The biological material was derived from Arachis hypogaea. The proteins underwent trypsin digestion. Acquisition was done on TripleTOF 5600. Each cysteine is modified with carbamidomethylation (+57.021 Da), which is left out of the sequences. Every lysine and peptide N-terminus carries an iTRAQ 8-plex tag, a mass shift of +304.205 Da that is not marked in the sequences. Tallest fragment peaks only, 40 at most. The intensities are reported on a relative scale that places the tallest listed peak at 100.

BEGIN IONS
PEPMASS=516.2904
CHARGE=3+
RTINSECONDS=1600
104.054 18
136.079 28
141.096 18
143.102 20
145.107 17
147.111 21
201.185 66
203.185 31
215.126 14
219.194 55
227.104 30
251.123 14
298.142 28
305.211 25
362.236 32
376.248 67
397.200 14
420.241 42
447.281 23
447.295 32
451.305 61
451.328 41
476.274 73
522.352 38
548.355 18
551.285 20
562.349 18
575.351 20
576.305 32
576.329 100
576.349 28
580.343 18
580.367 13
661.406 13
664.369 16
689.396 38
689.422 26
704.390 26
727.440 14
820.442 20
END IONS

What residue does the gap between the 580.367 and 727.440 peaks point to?
The difference is 147.073, which corresponds to phenylalanine (F), residue mass 147.068.

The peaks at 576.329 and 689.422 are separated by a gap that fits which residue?
The residue matching the gap of 113.093 is leucine or isoleucine (L/I), residue mass 113.084.

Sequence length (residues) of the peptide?
It has 8 residues.

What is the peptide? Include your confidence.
{"AAELMFEK": 0.99}

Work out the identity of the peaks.
imm(M) (104.054); tag ion (305.211); b1 (376.248); b2 (447.281); y1 (451.328); a3 (548.355); y2-H2O (562.349); b3 (576.329); y2 (580.367); b4 (689.422); y3 (727.440); b5 (820.442)